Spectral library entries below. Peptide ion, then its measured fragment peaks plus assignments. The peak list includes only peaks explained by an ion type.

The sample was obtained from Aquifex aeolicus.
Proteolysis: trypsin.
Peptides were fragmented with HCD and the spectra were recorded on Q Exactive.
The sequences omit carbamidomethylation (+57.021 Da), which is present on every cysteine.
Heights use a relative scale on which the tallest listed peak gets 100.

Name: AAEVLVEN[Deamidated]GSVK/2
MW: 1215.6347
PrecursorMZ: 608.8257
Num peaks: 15
185.165 41 internal-VL-CO
201.123 13 internal-EV-CO
213.161 21 internal-VL
229.119 15 internal-EV
272.123 60 b3
343.198 13 a4
371.193 17 b4
390.239 15 y4
484.278 11 b5
505.263 22 y5
634.305 42 y6
733.374 75 y7
846.456 100 y8
945.525 33 y9
1074.560 14 y10
ID confidence: 98%

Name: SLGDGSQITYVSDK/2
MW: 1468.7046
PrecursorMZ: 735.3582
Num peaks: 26
173.056 5 internal-GD
173.128 100 a2
201.123 32 b2
244.129 2 y2-H2O
258.145 8 b3
262.140 4 y2
265.118 3 internal-TY
273.118 3 internal-GSQ
286.139 3 internal-LGD
349.172 32 y3
373.170 5 b4
412.180 2 b5-H2O
448.240 17 y4
611.303 18 y5
627.273 4 b7-H2O
645.278 3 b7
712.350 40 y6
726.357 2 prec-H2O++
825.436 26 y7
936.467 5 y8-NH3
953.492 14 y8
1040.528 9 y9
1097.547 22 y10
1212.576 8 y11
1251.579 6 y12-H2O
1269.592 52 y12
ID confidence: 99%

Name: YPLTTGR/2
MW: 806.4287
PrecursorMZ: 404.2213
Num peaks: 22
158.092 3 y1-NH3
175.119 14 y1
183.149 42 internal-PL-CO
185.092 5 internal-TT-H2O
203.102 4 internal-TT
211.144 19 internal-PL
215.114 2 y2-NH3
215.138 2 internal-LT
232.140 3 y2
233.128 21 a2
261.123 13 b2
312.193 3 internal-PLT
313.685 24 y6-H2O++
316.162 3 y3-NH3
322.690 88 y6++
333.188 13 y3
434.236 98 y4
529.309 7 y5-H2O
547.320 100 y5
626.364 2 y6-H2O
627.346 2 y6-NH3
644.372 59 y6
ID confidence: 99%

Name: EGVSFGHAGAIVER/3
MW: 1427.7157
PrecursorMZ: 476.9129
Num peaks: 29
159.076 8 a2
167.093 14 internal-GH-CO
169.061 20 b2-H2O
175.119 34 y1
185.165 19 internal-IV-CO
187.071 18 b2
195.088 34 internal-GH
209.103 8 internal-HA
213.160 13 internal-IV
266.124 14 internal-GHA
268.129 14 b3-H2O
304.161 10 y2
342.155 13 internal-FGH
355.161 15 b4-H2O
403.229 33 y3
426.738 47 y8++
429.186 11 internal-SFGH
455.248 53 y9++
516.313 17 y4
528.782 29 y10++
572.299 62 y11++
587.350 11 y5
644.372 79 y6
650.343 8 y13++
715.409 100 y7
767.343 9 b8-H2O
852.467 8 y8
895.398 8 b10-H2O
909.487 16 y9
ID confidence: 99%

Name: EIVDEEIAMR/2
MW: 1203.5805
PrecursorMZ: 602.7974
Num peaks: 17
158.091 10 y1-NH3
175.119 69 y1
187.107 6 internal-VD-CO
215.102 12 internal-VD
215.139 90 a2
225.123 15 b2-H2O
243.134 33 b2
245.077 8 internal-DE
306.160 7 y2
374.119 10 internal-DEE
377.196 32 y3
439.220 5 b4-H2O
490.279 23 y4
619.323 33 y5
748.365 43 y6
863.392 100 y7
962.461 86 y8
ID confidence: 99%